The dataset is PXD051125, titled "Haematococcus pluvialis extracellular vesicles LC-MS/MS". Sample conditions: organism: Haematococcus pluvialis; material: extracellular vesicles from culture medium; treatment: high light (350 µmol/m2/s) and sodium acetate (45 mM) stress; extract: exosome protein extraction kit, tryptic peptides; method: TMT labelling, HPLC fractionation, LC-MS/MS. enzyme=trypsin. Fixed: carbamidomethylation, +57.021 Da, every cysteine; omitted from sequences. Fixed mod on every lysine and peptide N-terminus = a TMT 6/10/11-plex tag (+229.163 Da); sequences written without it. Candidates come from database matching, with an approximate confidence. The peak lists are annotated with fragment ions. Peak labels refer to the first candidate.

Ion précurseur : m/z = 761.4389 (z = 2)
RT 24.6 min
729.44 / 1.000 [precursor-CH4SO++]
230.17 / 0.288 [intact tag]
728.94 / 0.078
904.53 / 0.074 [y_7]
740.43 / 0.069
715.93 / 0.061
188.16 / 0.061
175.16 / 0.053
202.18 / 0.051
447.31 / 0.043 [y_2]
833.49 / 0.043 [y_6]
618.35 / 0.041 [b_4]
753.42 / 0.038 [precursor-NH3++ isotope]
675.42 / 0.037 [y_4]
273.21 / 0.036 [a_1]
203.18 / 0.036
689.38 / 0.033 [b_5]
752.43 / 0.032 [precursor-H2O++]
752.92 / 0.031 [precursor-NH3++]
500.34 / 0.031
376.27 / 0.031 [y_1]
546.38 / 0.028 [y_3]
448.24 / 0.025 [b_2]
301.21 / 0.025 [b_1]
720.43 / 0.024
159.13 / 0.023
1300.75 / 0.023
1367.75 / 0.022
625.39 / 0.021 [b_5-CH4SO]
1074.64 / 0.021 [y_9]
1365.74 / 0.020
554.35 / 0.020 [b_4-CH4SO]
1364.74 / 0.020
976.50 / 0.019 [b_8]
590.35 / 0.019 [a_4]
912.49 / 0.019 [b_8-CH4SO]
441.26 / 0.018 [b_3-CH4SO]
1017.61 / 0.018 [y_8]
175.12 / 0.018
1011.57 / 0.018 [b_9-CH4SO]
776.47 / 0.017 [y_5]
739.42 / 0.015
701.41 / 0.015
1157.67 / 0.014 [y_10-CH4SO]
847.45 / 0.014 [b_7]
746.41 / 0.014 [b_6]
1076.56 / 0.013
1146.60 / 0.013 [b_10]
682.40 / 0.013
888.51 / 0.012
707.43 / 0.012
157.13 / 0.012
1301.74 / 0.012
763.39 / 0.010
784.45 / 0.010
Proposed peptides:
  AM(+15.99)GIAGTEVAK (0.99)
Modified residues: oxidation on M2 | Monoisotopic mass: 1520.8638 Da | Matched intensity: 74% | Cleavages seen: 10 of 10 | Peptide ends: one end was not made by the enzyme